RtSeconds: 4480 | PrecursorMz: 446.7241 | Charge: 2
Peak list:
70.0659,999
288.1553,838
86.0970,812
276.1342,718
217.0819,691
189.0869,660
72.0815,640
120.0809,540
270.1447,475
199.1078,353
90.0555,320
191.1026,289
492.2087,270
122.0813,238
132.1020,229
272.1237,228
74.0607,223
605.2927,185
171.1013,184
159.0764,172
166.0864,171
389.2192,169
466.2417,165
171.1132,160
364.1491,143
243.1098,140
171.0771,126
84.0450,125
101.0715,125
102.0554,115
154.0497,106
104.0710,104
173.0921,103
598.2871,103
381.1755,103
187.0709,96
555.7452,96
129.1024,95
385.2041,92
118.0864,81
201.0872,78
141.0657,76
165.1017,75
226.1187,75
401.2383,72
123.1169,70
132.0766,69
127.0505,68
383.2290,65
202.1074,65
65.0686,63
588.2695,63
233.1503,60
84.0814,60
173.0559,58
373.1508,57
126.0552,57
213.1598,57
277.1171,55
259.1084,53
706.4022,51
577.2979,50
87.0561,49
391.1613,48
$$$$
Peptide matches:
1) SEFQIPTA (confident)
Mods: none | Calculated monoisotopic mass: 891.4338 Da | Precursor mass error: -0.2 ppm | Bond coverage: 6 of 7 | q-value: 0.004 | Order not shown by the fragments: S1-E2
Assigned peaks: [(70.0659, "P immonium"), (74.0607, "T immonium"), (84.0450, "E-H2O immonium"), (86.0970, "L/I immonium"), (90.0555, "y1"), (101.0715, "Q immonium"), (102.0554, "E immonium"), (120.0809, "F immonium"), (171.1132, "internal PT-CO"), (173.0921, "y2-H2O"), (189.0869, "a2"), (191.1026, "y2"), (199.1078, "internal PT"), (217.0819, "b2"), (259.1084, "internal EF-H2O"), (270.1447, "y3-H2O"), (276.1342, "internal FQ"), (277.1171, "internal EF"), (288.1553, "y3"), (364.1491, "b3"), (383.2290, "y4-H2O"), (389.2192, "internal FQI"), (401.2383, "y4"), (492.2087, "b4"), (577.2979, "a5"), (588.2695, "b5-NH3"), (605.2927, "b5")]

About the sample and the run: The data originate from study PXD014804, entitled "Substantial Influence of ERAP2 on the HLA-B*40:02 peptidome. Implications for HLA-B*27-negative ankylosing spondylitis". The sample originates from Homo sapiens. Sample conditions: strain: HMy2.C1R transfected with HLA-B*40:02; material: B lymphoblastoid cells; extract: HLA class I-bound peptides (W6/32 immunoaffinity, acid elution). The analysis was done without digesting the sample with a protease. Spectra were recorded on Q Exactive using HCD fragmentation.